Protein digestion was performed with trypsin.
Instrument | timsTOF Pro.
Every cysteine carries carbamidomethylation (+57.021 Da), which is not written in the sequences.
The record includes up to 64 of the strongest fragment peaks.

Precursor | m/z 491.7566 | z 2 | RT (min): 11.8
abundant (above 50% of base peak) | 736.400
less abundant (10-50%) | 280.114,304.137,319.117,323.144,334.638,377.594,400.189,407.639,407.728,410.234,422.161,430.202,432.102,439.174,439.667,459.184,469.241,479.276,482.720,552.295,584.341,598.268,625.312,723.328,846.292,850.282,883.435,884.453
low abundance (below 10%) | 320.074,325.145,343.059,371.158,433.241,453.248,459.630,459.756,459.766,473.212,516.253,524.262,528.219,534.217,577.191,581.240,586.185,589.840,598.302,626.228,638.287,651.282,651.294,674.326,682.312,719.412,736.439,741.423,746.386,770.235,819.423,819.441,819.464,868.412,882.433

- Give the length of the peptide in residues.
  Peptide length = 9 residues.

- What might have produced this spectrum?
  VM[Oxidation]GFVQGTK
Probability: 95%

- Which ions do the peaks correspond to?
  304.137  b3
433.241  y4
459.756  precursor-64^2+
736.400  y7
819.441  y8-64
883.435  y8

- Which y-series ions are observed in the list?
  y4, y7 and y8.

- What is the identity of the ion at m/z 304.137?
  What appears at m/z 304.137 is b3, namely the first 3 residues (VMG), charge 1+.

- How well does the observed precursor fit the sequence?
  Theoretical m/z 491.7550; mass error +3.3 ppm.

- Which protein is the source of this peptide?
  Mannan endo-1,6-alpha-mannosidase (BOH78_4436, A0A099P8T8, Pichia kudriavzevii), residues 275 to 283.